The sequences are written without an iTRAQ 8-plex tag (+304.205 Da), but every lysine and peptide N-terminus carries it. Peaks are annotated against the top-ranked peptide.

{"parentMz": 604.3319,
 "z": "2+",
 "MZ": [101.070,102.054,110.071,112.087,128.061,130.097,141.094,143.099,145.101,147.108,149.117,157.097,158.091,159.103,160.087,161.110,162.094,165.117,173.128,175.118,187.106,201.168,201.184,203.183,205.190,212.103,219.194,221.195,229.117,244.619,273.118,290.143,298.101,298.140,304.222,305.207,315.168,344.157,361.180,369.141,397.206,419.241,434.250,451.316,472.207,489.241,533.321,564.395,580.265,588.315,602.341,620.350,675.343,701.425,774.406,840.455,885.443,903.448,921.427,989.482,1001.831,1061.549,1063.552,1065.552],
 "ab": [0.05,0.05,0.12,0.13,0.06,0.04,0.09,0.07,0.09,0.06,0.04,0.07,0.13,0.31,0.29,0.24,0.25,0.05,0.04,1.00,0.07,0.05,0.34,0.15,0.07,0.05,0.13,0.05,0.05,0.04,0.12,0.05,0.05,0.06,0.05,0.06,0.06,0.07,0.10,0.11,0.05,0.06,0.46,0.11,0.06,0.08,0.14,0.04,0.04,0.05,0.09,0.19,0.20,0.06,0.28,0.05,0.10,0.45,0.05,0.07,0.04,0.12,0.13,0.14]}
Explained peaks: {"Q immonium": 101.070, "E immonium": 102.054, "R-NH3 immonium": 112.087, "y1-NH3": 158.091, "y1": 175.118, "y2-NH3": 273.118, "y2": 290.143, "y3-NH3": 344.157, "y3": 361.180, "b1": 434.250, "y4-NH3": 472.207, "y4": 489.241, "b2": 533.321, "y5": 588.315, "b3-H2O": 602.341, "b3": 620.350, "y6": 675.343, "b4-H2O": 701.425, "y7": 774.406}
Top hit: EVSVQADR
Probability correct: 99%
Formula: C43[13C]7H86N15[15N]O18 | Matched intensity: 41% | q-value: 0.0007 | Protein match: Uncharacterized protein (PTTT1_LOCUS47237, A0A8J9TLQ0) | Position in protein: 148-155 | Precursor neutral mass: 1206.649 Da

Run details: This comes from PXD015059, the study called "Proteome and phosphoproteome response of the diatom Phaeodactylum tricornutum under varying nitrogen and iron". The sample is from Phaeodactylum tricornutum. Sample details: material: cells. Digestion: trypsin. Instrument used: LTQ Orbitrap Velos.